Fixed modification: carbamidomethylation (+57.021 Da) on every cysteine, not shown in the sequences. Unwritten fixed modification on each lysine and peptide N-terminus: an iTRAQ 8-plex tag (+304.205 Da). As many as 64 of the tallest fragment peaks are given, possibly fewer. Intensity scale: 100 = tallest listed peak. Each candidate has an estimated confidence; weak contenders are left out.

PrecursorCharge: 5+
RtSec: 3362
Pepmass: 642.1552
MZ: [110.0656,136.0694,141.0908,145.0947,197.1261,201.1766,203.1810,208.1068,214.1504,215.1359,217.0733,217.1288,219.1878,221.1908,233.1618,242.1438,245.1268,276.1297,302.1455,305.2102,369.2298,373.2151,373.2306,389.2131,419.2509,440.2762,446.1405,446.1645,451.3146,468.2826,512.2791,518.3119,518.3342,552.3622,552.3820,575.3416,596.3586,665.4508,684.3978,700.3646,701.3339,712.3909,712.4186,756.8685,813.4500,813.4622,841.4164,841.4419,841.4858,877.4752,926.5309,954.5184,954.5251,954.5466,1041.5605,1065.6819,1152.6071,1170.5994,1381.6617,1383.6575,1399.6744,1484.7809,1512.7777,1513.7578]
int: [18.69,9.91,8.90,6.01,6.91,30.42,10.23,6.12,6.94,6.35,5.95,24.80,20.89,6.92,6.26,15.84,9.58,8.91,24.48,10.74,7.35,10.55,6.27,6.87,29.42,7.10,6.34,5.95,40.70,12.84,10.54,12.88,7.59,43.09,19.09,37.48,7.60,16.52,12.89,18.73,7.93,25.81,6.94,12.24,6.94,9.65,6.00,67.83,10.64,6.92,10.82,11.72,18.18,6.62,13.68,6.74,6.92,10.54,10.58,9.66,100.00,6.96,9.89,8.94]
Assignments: {"int IT-H2O": 197.13, "int IT": 215.14, "int PF": 245.13, "int PFG": 302.15, "whole tag": 305.21, "int QLF": 389.21, "b1": 419.25, "y1": 451.31, "b7-H2O(2+)": 512.28, "b2": 518.33, "y2": 552.36, "b3": 575.34, "y3": 665.45, "b4": 712.39, "b11(2+)": 756.87, "a5": 813.45, "b5": 841.44, "a6": 926.53, "b6": 954.53, "b7": 1041.56, "y7": 1065.68, "b8-H2O": 1152.61, "b8": 1170.60, "b10-H2O": 1381.66, "b10": 1399.67, "b11": 1512.78}
Candidates:
  NVGHEISENDLLQLFQPFGVITK [99%]
Mods: only the fixed ones; Calculated mass: 3205.7597 Da; Error: -6.2 ppm; Bond coverage: 14 of 22

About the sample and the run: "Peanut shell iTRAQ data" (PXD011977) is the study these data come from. Biological source: Arachis hypogaea. Experimental condition: run type: fraction series; material: shell; extract: high-pH reversed-phase peptide fraction; itraq channels: mixed treatment conditions. The protease used was trypsin. Spectra were acquired on TripleTOF 5600.